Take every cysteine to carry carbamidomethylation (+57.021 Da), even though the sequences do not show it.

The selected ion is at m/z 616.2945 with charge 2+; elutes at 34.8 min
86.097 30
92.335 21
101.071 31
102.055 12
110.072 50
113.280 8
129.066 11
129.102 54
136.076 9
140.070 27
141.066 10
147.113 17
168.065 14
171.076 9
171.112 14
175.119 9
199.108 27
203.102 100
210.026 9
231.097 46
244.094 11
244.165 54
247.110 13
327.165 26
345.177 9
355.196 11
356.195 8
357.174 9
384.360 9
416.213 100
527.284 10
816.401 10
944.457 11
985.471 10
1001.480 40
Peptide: TEGGASGAEVEPK
Reliability: 0.90
Bond coverage: 5 of 12; Measured neutral mass: 1230.574 Da
Peaks accounted for: 147.113 is y1; 244.165 is y2; 816.401 is y8; 944.457 is y10; 1001.480 is y11; 231.097 is b2; 129.102 is y1-H2O; 355.196 is y3-H2O; 203.102 is a2; 357.174 is internal GAEV; 102.055 is Imm-E

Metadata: Derived from Danio rerio. The proteins underwent trypsin digestion. The spectra were recorded on Q Exactive.